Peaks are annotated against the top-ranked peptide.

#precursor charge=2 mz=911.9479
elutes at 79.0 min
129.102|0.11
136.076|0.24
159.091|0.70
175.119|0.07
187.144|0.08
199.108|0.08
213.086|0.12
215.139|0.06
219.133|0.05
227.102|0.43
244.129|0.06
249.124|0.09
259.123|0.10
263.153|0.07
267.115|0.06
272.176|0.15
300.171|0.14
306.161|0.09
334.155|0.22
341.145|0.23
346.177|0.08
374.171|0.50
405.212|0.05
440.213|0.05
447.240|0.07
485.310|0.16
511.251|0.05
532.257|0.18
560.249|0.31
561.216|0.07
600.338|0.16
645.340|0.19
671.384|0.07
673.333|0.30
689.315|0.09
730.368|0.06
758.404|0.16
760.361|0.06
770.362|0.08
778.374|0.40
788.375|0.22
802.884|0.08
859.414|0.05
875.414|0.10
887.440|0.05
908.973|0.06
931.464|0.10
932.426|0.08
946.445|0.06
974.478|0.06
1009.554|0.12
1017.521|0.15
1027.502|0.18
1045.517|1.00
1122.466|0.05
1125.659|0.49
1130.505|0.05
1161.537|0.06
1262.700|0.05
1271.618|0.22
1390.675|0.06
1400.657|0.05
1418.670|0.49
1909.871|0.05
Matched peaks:
- 219.133: y2 +LS
- 405.212: y3 +W
- 778.374: y6 +PEF
- 1262.700: y11
- 561.216: b6
- 689.315: b7 +K
- 788.375: b8 +V
- 875.414: b9 +S
- 932.426: b10 +G
- 1045.517: b11 +I
- 1271.618: b13 +PE
- 1418.670: b14 +F
- 802.884: b15(2+) +W
- 859.414: b16(2+) +L
- 760.361: y6-H2O
- 1017.521: y9-H2O
- 770.362: b8-H2O
- 1027.502: b11-H2O
- 1400.657: b14-H2O
- 1390.675: a14
- 199.108: int. PE-CO
- 227.102: int. PE
- 244.129: int. DK
- 272.176: int. WL-CO
- 300.171: int. WL
- 306.161: int. FW-CO
- 334.155: int. FW
- 374.171: int. PEF
- 447.240: int. FWL
- 560.249: int. PEFW
- 673.333: int. PEFWL
- 159.091: immonium W
Candidate sequences:
1. ASESADKVSGIPEFWLS (99%)
Formula: C82H123N19O28; Bonds covered: 10 of 16; From protein: Nucleosome assembly protein (SMACR_04506, A0A8S9A309); Protein positions: 269-285; Species: Sordaria macrospora; Measured neutral mass: 1821.881 Da; Termini: one end was not made by the enzyme

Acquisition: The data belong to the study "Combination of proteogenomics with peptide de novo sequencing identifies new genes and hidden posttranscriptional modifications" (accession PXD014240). Sample source (organism): Sordaria macrospora. Recorded for this sample: strain: R19027 (wild type); genotype: wild type; genome: PRJNA391581; material: mycelium; time: 7 days; medium: BMM liquid medium; method: trypsin digestion, pH 8. The peptides come from proteins digested with trypsin.